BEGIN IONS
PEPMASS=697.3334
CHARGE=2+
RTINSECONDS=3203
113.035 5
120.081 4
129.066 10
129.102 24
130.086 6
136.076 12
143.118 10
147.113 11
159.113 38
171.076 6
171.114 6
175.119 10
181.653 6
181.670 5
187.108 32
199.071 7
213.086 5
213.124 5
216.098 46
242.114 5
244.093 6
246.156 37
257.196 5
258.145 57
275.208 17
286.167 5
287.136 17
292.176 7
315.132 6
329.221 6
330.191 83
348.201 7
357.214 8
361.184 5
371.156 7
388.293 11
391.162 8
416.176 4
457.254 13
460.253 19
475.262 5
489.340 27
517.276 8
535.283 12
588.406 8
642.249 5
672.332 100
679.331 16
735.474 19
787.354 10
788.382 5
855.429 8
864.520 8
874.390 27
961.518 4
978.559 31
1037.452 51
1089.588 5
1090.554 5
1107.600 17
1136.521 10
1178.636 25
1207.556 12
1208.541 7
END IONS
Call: SVAVYSDPDVDAR
Probability: 99%
Monoisotopic mass: 1392.6521 Da
Backbone bonds with an ion: 10 of 12
Matched peaks: 672.332 y6, 258.145 b3, 1037.452 y9, 159.113 a2, 246.156 y2, 187.108 b2, 874.390 y8, 460.253 y4, 136.076 Imm-Y, 1207.556 y11, 787.354 y7, 143.118 int VA-CO, 175.119 y1, 1136.521 y10, 357.214 b4, 171.114 int VA, 329.221 a4, 361.184 y3, 213.086 int DP
Probable second peptide in the scan: TNAENEFVTIKK/2 at m/z 697.37, with 147.113 y1, 216.098 b2, 275.208 y2, 287.136 b3, 388.293 y3, 416.176 b4, 489.340 y4, 588.406 y5, 735.474 y6, 864.520 y7, 978.559 y8, 1107.600 y9, 1178.636 y10

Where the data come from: The origin of the sample is Mycobacterium tuberculosis H37Rv. Protease for the digest: trypsin. Analysis was carried out on Orbitrap Eclipse.